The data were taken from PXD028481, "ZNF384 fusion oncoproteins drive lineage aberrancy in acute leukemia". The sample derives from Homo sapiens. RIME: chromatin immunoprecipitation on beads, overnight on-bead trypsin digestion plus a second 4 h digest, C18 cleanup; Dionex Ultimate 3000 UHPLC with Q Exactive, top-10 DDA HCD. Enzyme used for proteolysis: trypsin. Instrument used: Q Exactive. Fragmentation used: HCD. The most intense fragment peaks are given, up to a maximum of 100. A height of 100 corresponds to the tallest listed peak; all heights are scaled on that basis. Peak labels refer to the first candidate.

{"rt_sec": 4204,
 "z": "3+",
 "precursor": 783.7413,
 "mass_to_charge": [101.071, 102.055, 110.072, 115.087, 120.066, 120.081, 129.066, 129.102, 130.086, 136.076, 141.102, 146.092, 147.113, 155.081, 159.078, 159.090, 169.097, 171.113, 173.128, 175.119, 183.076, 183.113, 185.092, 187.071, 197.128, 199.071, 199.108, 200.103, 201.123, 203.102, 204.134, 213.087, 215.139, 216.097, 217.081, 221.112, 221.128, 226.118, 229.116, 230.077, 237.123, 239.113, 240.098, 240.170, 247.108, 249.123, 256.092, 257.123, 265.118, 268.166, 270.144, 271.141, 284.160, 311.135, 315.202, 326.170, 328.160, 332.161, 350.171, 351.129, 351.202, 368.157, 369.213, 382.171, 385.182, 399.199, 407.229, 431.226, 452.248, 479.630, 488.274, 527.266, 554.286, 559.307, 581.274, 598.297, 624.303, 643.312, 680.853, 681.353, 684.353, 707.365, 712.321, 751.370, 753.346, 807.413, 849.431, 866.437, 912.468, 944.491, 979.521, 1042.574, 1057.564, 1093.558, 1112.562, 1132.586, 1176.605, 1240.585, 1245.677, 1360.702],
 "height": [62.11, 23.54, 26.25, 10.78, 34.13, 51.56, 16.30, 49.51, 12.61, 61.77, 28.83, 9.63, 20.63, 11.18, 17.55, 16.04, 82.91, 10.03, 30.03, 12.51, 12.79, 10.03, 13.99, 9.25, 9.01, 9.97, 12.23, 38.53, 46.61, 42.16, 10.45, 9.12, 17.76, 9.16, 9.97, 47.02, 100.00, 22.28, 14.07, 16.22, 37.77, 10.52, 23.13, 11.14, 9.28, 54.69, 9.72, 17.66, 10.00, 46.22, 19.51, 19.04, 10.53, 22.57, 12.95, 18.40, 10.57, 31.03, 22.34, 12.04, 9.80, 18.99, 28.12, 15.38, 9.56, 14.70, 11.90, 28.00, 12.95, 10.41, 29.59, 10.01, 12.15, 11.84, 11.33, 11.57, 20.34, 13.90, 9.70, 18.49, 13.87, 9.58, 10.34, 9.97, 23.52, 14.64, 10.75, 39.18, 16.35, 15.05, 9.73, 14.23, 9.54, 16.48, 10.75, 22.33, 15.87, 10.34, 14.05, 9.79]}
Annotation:
120.066 y1 +T
221.112 y2 +T
488.274 y5 +PAV
249.123 b2 +TF
350.171 b3 +T
807.413 b7
1132.586 b10 +PEV
1245.677 b11 +I
1360.702 b12 +D
680.853 b12++
102.055 y1-H2O
203.102 y2-H2O
332.161 b3-H2O
431.226 b4-H2O
707.365 b13-H2O++
751.370 b14-NH3++
221.128 a2
268.166 internal PAV
270.144 internal TPA
326.170 internal PEV
369.213 internal TPAV
554.286 internal PEVID
120.081 imm. F
Call: TFTVTEKPEVIDASELTPAVTT
Confidence in the match: fairly confident, 90%
Elemental formula: C104H169N23O38
Monoisotopic mass: 2348.1999 Da
Mass error: +0.9 ppm
Bond coverage: 9 of 21
Protein match: Immunoglobulin G-binding protein G (spg, P06654)
Precursor neutral mass: 2348.202 Da
Termini: one end was not made by the enzyme